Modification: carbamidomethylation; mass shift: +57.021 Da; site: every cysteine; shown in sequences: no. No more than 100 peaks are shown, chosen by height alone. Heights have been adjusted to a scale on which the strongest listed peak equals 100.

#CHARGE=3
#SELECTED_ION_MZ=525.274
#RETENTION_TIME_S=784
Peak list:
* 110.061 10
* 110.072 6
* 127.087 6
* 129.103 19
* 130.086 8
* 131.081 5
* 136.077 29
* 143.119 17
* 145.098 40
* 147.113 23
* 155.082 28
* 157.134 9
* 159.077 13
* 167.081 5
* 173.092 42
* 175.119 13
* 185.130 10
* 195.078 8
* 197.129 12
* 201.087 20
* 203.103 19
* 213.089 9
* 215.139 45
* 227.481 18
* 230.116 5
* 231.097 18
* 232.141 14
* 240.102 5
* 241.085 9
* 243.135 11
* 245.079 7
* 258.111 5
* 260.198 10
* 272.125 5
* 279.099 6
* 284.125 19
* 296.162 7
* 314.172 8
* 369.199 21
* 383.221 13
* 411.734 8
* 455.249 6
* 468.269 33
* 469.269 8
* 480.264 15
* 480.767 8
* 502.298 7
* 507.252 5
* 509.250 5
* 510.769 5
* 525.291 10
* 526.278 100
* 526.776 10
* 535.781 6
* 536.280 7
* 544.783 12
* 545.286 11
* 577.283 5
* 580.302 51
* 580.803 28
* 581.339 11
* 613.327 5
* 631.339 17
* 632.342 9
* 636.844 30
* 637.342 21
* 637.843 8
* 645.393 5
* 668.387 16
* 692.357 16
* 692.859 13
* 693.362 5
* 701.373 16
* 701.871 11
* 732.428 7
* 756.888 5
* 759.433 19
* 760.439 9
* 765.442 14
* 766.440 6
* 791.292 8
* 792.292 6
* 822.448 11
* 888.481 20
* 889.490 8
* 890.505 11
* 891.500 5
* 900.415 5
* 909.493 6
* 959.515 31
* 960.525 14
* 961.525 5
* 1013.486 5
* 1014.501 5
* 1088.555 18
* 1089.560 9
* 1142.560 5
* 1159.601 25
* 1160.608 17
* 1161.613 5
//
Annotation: 147.113 y1 +K, 260.198 y2 +L, 502.298 y4 +NQ, 631.339 y5 +E, 759.433 y6 +K, 888.481 y7 +E, 959.515 y8 +A, 480.264 y8++, 1088.555 y9 +E, 544.783 y9++, 1159.601 y10 +A, 580.302 y10++, 636.844 y11++ +I, 701.373 y12++ +E, 173.092 b2 +AT, 129.103 y1-H2O, 130.086 y1-NH3, 613.327 y5-H2O, 535.781 y9-H2O++, 536.280 y9-NH3++, 1142.560 y10-NH3, 692.357 y12-H2O++, 155.082 b2-H2O, 284.125 b3-H2O, 145.098 a2, 157.134 internal IA-CO, 185.130 internal IA, 201.087 internal AE, 203.103 internal TE-CO, 213.089 internal TE-H2O, 215.139 internal EI-CO, 231.097 internal TE, 243.135 internal EI, 272.125 internal AEA, 296.162 internal EIA-H2O, 314.172 internal EIA, 480.767 y8++ isotope, 545.286 y9++ isotope, 580.803 y10++ isotope, 632.342 y5 isotope, 637.342 y11++ isotope, 637.843 y11++ 2nd isotope, 692.859 y12-H2O++ isotope, 693.362 y12-H2O++ 2nd isotope, 701.871 y12++ isotope, 760.439 y6 isotope, 889.490 y7 isotope, 960.525 y8 isotope, 961.525 y8 2nd isotope, 1089.560 y9 isotope, 1160.608 y10 isotope, 1161.613 y10 2nd isotope
Peptide: ATEIAEAEKENQLK
Confidence: high, 99%
Modified residues: none | Elemental formula: C66H112N18O26 | Share of listed intensity explained: 60% | Backbone bonds with an ion: 11 of 13 | Measured neutral mass: 1572.800 Da

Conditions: Peptides were produced with trypsin as the protease. Instrument: Q Exactive HF, HCD.